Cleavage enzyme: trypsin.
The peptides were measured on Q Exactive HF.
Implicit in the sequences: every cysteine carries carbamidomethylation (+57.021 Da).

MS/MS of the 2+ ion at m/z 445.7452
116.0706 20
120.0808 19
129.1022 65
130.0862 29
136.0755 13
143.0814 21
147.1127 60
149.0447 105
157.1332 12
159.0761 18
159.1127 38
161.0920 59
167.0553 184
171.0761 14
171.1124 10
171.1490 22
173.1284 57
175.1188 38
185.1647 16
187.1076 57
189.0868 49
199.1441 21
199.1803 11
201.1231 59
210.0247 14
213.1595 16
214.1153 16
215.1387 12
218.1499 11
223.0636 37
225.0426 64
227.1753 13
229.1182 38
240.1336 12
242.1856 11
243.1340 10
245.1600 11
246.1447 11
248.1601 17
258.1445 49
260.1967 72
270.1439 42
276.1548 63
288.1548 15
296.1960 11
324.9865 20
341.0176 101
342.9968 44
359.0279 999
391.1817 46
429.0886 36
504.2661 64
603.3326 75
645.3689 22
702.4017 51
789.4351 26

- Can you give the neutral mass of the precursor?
  (m/z − 1.00728) × 2 = 889.476 Da.

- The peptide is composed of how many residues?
  The peptide is 8 residues long.

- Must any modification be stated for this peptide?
  No, none to report.

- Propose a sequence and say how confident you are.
  TSVVIDEK (near certain, 99%)

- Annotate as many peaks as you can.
  y1 = 147.11, y2 = 276.15, y3 = 391.18, y4 = 504.27, y5 = 603.33, y6 = 702.40, y7 = 789.44, b2 = 189.09, b3 = 288.15, y1-H2O = 129.10, y1-NH3 = 130.09, y2-H2O = 258.14, b2-H2O = 171.08, b3-H2O = 270.14, a2 = 161.09

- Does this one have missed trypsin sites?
  None were missed.